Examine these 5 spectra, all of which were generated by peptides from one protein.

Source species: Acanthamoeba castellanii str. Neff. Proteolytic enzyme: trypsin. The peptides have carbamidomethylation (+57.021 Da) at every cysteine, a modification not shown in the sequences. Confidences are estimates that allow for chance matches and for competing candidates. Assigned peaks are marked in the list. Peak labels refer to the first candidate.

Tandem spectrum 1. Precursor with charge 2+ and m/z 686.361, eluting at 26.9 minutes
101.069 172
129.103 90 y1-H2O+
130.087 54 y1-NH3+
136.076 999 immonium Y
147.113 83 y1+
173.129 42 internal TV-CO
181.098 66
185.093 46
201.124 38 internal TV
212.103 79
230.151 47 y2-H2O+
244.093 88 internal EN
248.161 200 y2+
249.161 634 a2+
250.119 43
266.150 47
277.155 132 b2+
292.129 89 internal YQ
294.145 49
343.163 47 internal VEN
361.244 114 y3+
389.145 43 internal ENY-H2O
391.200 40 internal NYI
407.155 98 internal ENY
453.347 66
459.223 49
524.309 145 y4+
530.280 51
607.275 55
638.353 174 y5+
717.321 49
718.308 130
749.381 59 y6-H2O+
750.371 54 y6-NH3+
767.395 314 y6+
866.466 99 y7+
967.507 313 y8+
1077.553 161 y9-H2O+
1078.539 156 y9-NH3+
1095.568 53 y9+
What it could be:
#1 LYQTVENYITK: 99%

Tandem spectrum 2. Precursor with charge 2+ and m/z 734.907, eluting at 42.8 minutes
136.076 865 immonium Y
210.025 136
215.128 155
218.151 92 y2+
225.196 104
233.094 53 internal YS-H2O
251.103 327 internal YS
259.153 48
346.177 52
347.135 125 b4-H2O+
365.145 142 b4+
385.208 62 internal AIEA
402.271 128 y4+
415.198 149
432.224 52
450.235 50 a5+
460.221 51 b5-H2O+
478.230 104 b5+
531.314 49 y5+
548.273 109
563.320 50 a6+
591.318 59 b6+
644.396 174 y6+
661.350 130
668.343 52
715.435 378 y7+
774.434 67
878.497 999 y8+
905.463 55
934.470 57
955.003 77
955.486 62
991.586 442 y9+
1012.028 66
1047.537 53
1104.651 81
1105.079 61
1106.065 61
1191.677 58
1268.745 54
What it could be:
#1 GGYSLLYAIEALAK: 99%

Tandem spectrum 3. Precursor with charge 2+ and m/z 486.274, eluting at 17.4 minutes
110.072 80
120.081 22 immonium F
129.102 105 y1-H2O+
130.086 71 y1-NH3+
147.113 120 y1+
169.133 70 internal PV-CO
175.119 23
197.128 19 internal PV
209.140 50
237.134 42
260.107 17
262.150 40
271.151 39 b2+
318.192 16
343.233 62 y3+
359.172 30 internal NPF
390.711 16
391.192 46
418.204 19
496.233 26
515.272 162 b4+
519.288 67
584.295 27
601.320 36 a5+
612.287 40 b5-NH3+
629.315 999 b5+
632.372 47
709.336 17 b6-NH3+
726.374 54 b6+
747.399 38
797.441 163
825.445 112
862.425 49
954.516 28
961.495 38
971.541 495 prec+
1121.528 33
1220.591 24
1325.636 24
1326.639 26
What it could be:
#1 RNPFNPVK: 99%

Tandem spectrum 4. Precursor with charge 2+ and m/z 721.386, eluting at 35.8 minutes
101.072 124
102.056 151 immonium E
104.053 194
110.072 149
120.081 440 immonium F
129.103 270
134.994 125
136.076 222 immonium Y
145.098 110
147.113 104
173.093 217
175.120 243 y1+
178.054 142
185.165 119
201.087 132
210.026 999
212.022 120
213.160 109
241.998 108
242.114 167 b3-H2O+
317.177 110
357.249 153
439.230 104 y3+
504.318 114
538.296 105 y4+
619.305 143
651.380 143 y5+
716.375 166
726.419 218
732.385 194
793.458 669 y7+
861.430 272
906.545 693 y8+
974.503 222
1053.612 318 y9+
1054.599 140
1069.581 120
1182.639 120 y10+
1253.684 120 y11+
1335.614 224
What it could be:
#1 TSAEFLAALVYTR: 99%

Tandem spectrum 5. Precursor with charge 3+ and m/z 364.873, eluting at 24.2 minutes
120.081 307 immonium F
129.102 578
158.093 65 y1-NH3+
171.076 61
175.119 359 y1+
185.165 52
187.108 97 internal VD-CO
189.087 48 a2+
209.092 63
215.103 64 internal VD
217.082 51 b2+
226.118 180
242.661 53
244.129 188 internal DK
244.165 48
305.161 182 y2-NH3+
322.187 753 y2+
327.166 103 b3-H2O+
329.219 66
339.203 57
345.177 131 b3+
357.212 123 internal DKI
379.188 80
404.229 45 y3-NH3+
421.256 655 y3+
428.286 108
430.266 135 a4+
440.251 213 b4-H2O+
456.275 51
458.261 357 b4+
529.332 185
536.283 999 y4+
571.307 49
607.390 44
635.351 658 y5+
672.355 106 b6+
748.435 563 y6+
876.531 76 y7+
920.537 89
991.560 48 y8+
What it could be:
#1 TDKIVDVFR: 99%

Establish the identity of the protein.
CBS domain containing protein (ACA1_382260, L8GVX6).

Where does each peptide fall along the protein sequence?
TSAEFLAALVYTR (58-70), TDKIVDVFR (87-95), RNPFNPVK (169-176), GGYSLLYAIEALAK (177-190), LYQTVENYITK (299-309).

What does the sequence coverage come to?
15% coverage, from 55 of 372 residues.